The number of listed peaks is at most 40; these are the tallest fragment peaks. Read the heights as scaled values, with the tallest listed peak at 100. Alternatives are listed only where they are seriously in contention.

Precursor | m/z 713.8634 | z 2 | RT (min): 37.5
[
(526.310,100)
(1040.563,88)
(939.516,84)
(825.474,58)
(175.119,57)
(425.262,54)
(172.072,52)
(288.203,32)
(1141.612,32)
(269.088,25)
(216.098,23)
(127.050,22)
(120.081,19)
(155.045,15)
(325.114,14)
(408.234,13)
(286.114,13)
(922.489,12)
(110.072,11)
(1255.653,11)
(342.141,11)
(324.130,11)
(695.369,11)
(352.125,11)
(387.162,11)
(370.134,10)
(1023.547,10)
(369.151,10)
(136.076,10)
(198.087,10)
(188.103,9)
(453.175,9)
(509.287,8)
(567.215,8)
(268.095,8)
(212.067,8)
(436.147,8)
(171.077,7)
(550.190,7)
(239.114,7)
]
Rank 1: GNNTTNLWTHLR (prob. 0.99)
Modified residues: none
Elemental formula: C61H95N21O19
Calculated mass: 1425.7113 Da
Error: +0.7 ppm
Matched intensity: 83%
Backbone bonds with an ion: 9 of 11
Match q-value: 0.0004
Taxon: Drosophila melanogaster
Measured neutral mass: 1425.712 Da
Order not shown by the fragments: G1-N2, L7-W8
Assignments:
imm. H: 110.072
b(2)-NH3: 155.045
b(2): 172.072
y(1): 175.119
int NT-CO: 188.103
int NT-H2O: 198.087
int NT: 216.098
int TH: 239.114
b(3)-NH3: 269.088
b(3): 286.114
y(2): 288.203
b(4)-H2O: 369.151
b(4)-NH3: 370.134
b(4): 387.162
y(3)-NH3: 408.234
y(3): 425.262
y(4)-NH3: 509.287
y(4): 526.310
y(5)-NH3: 695.369
y(6): 825.474
y(7)-NH3: 922.489
y(7): 939.516
y(8)-NH3: 1023.547
y(8): 1040.563
y(9): 1141.612
y(10): 1255.653

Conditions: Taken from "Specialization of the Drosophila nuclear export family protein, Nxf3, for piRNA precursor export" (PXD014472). The material is from Drosophila melanogaster. The sample: strain: w1118; material: ovary; genotype: wild type (control); time: 3-5 days old; treatment: Nxf3 immunoprecipitation; extract: anti-Nxf3 immunoprecipitate, on-bead trypsin digest. enzyme=trypsin. Fragmentation: HCD; instrument: Q Exactive HF.